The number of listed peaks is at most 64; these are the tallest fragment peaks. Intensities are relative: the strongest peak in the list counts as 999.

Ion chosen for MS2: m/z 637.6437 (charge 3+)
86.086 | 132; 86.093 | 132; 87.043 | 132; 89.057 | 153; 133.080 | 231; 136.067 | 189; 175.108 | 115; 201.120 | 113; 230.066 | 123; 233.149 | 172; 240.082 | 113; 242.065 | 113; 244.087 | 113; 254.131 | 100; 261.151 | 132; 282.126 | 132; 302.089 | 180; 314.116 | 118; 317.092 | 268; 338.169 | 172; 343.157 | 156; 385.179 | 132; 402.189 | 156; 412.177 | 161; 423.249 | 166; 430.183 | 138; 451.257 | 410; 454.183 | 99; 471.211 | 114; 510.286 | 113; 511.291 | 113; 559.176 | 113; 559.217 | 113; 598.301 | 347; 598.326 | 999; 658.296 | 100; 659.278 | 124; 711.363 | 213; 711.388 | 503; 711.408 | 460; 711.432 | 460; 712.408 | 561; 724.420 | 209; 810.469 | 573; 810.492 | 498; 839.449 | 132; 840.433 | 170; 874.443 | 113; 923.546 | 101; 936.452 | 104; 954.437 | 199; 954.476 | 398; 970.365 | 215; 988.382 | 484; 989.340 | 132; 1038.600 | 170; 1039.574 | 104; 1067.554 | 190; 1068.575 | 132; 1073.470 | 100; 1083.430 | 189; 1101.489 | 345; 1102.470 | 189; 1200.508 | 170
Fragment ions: b5-H2O = 412.177; y8-NH3(2+) = 511.291; y4 = 598.326; y5 = 711.408; y6 = 810.492; b10-H2O = 970.365; b10 = 988.382; y8 = 1038.600; a11 = 1073.470; b11 = 1101.489
First choice: DSGGIEQDADIVLFLYR, 90%
Modified residues: none
Formula: C85H131N21O29
Explained intensity: 26%
Cleavages seen: 5 of 16
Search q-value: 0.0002
Protein match: Replicative DNA helicase DnaB (dnaB, O25916)
Residues: 374-390
Organism: Helicobacter pylori

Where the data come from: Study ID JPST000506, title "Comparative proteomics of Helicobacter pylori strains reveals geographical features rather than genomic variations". The digest was prepared with trypsin.